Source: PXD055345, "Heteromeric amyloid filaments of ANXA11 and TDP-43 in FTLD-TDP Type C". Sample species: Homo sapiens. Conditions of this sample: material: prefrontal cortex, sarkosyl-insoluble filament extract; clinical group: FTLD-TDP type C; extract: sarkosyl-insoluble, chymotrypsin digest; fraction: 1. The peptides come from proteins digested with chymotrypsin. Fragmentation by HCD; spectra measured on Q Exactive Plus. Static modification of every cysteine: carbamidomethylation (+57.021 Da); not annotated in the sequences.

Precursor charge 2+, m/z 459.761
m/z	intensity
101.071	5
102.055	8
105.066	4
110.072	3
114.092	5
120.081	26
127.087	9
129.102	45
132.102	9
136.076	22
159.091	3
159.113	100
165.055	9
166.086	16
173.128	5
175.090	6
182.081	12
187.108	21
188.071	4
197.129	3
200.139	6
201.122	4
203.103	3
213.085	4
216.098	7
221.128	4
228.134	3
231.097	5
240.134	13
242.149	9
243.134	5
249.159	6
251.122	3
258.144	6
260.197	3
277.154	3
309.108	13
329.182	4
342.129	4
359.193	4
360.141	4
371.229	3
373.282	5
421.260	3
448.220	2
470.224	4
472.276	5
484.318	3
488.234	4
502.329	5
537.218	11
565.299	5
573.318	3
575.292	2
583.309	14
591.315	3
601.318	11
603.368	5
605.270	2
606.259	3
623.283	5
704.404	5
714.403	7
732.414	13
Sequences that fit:
1. SVETEKLL, confident, 99%
Calculated mass: 917.5070 Da; Cleavages seen: 5 of 7; Taxon: Homo sapiens; Residues the ladder does not order: S1-V2, K6-L7
Explained peaks: 102.055 = imm. E; 114.092 = y1-H2O; 132.102 = y1; 159.113 = a2; 187.108 = b2; 342.129 = internal ETE-H2O; 359.193 = internal TEK; 360.141 = internal ETE; 371.229 = internal EKL; 373.282 = y3; 472.276 = internal TEKL; 484.318 = y4-H2O; 488.234 = internal ETEK; 502.329 = y4; 603.368 = y5; 714.403 = y6-H2O; 732.414 = y6